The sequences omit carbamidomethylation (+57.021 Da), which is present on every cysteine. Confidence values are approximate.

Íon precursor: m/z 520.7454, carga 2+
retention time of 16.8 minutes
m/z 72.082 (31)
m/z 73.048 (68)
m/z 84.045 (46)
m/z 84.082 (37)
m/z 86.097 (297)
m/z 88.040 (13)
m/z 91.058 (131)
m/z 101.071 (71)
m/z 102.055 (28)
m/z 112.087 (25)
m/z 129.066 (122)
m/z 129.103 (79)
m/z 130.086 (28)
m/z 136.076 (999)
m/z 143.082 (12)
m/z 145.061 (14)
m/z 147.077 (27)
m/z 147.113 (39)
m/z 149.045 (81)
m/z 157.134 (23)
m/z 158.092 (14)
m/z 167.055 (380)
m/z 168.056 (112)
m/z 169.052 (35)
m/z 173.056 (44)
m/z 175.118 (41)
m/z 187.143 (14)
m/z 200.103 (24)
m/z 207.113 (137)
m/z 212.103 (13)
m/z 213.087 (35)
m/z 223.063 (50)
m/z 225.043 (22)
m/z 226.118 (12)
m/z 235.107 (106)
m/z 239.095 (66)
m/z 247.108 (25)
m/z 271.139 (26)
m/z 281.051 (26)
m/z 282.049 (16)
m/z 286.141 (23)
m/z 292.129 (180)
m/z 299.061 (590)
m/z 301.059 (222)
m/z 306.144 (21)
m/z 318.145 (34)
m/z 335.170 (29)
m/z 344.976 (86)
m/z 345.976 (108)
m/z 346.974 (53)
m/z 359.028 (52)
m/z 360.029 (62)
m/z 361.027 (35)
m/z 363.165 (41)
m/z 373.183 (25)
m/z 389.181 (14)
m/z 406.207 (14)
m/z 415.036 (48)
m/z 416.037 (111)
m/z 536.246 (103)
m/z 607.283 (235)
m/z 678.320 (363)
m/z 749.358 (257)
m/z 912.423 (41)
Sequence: GAYAAAYN(-17.03)TR
Confidence: 0.70
Also possible: another sequence or form (0.30)
Measured neutral mass: 1039.476 Da
Labelled peaks:
y_1 175.12
y_3 373.18
y_4 536.25
y_5 607.28
y_6 678.32
y_7 749.36
y_8 912.42
b_2 129.07
b_3 292.13
b_4 363.17
y_1-17 158.09
a_2 101.07
a_4 335.17
internal AA 143.08
internal AY-28 207.11
internal AY 235.11
internal AYA 306.14
Imm-R-17 112.09
Imm-Y 136.08

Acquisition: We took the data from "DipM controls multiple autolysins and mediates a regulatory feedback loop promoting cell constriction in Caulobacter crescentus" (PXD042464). The specimen is from Caulobacter vibrioides. Sample details: strain: NA1000 derivative; material: cells; extract: anti-FLAG co-immunoprecipitation after formaldehyde crosslinking. The digestion used trypsin. MS instrument: Q Exactive Plus | fragmentation: HCD.